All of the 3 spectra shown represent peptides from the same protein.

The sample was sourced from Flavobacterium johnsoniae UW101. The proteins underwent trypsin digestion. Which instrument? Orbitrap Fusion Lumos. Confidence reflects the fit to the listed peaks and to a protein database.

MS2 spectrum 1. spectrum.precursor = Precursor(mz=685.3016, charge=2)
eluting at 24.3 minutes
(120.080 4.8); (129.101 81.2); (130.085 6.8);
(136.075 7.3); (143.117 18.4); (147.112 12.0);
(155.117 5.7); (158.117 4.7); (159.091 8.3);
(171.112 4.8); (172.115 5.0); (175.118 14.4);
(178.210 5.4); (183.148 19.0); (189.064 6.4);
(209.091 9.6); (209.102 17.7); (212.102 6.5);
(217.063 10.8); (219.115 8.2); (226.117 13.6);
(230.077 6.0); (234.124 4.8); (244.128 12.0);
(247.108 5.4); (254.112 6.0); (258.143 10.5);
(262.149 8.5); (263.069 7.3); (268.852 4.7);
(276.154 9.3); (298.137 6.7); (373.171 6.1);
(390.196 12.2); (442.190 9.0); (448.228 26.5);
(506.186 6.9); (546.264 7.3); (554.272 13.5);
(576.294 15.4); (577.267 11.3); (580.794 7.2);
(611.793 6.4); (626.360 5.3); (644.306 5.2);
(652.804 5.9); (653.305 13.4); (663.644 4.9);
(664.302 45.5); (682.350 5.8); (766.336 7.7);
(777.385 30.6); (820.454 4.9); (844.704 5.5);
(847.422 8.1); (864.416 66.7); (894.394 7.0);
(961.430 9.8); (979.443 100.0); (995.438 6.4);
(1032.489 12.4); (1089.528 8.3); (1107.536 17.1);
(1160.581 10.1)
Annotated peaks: 175.118 (y1 +R), 262.149 (y2 +S), 448.228 (y3 +W), 577.267 (y4 +E), 664.302 (y5 +S), 777.385 (y6 +I), 864.416 (y7 +S), 979.443 (y8 +D), 1107.536 (y9 +K), 554.272 (y9^2), 263.069 (b2 +M[Oxidation]N[Deamidated]), 506.186 (b4 +KD), 961.430 (y8-18), 1089.528 (y9-18), 442.190 (b4-64), 653.305 (parent-64^2), 244.128 (int N[Deamidated]K), 159.091 (imm. W)
Call: M[Oxidation]N[Deamidated]KDSISEWSR (secure, 99%)

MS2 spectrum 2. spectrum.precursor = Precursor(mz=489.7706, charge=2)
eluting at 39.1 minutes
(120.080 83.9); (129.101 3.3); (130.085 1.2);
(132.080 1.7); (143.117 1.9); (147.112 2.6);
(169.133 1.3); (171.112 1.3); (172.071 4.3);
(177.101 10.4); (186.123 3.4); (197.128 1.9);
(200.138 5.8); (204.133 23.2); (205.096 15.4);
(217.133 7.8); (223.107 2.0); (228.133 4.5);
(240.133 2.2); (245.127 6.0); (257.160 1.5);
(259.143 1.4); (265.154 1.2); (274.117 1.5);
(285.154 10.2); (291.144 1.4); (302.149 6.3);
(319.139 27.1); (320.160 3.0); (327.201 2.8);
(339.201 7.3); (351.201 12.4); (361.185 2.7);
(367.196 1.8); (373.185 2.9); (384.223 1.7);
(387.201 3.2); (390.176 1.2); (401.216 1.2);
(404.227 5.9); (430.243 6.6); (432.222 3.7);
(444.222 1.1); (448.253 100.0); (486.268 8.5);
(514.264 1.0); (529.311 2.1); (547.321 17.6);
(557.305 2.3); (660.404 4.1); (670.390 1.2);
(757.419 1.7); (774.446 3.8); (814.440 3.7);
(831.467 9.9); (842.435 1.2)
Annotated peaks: 147.112 (y1 +K), 204.133 (y2 +G), 351.201 (y3 +F), 448.253 (y4 +P), 547.321 (y5 +V), 660.404 (y6 +L), 774.446 (y7 +N), 831.467 (y8 +G), 205.096 (b2 +FG), 319.139 (b3 +N), 432.222 (b4 +L), 129.101 (y1-18), 130.085 (y1-17), 186.123 (y2-18), 430.243 (y4-18), 757.419 (y7-17), 814.440 (y8-17), 514.264 (b5-17), 177.101 (a2), 291.144 (a3), 404.227 (a4), 169.133 (int VP-28), 172.071 (int GN), 197.128 (int VP), 200.138 (int NL-28), 217.133 (int PF-28), 228.133 (int NL), 245.127 (int PF), 285.154 (int GNL), 302.149 (int PFG), 327.201 (int NLV), 384.223 (int GNLV), 401.216 (int VPFG), 120.080 (imm. F)
Call: FGNLVPFGK (secure, 99%)

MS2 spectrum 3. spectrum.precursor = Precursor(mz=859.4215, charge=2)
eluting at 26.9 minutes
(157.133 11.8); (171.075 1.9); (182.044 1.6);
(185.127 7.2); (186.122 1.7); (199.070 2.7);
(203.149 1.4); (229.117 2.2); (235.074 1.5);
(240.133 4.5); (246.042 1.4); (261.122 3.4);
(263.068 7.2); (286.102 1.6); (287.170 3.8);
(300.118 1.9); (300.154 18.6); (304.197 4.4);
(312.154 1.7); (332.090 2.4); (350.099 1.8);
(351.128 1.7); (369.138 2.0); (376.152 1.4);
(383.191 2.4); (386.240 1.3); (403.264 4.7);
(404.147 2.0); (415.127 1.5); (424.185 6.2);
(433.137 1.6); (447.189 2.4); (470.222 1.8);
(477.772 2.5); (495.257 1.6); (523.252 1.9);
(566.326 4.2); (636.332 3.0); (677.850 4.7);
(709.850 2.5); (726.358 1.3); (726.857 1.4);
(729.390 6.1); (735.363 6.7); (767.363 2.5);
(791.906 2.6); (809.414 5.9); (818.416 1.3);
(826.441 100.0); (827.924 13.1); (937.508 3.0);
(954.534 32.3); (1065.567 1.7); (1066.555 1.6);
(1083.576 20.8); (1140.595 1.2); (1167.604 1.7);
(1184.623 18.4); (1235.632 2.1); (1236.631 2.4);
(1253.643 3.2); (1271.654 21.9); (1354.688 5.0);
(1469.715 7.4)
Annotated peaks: 203.149 (y1 +R[Dimethyl]), 304.197 (y2 +T), 403.264 (y3 +V), 566.326 (y4 +Y), 729.390 (y5 +Y), 826.441 (y6 +P), 954.534 (y7 +K), 477.772 (y7^2), 1083.576 (y8 +E), 1184.623 (y9 +T), 1271.654 (y10 +S), 636.332 (y10^2), 709.850 (y11^2 +M[Oxidation]), 767.363 (y12^2 +D), 185.127 (b2 +AL), 300.154 (b3 +D), 447.189 (b4 +M[Oxidation]), 186.122 (y1-17), 287.170 (y2-17), 386.240 (y3-17), 809.414 (y6-17), 937.508 (y7-17), 1065.567 (y8-18), 1066.555 (y8-17), 1167.604 (y9-17), 1253.643 (y10-18), 1354.688 (y11-64), 677.850 (y11-64^2), 1469.715 (y12-64), 735.363 (y12-64^2), 383.191 (b4-64), 470.222 (b5-64), 157.133 (a2), 229.117 (int LD), 235.074 (int M[Oxidation]S), 261.122 (int PY), 263.068 (int DM[Oxidation]), 332.090 (int DM[Oxidation]S-18), 350.099 (int DM[Oxidation]S), 376.152 (int LDM[Oxidation]), 424.185 (int PYY), 523.252 (int PYYV)
Call: ALDM[Oxidation]STEKPYYVTR[Dimethyl] (probable, 90%)

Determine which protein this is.
DUF2911 domain-containing protein (Fjoh_2778, A5FG64).

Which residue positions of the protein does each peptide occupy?
FGNLVPFGK (56-64), ALDMSTEKPYYVTR (220-233), MNKDSISEWSR (270-280).

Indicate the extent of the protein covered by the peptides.
Sequence coverage: 34/280 residues, 12%.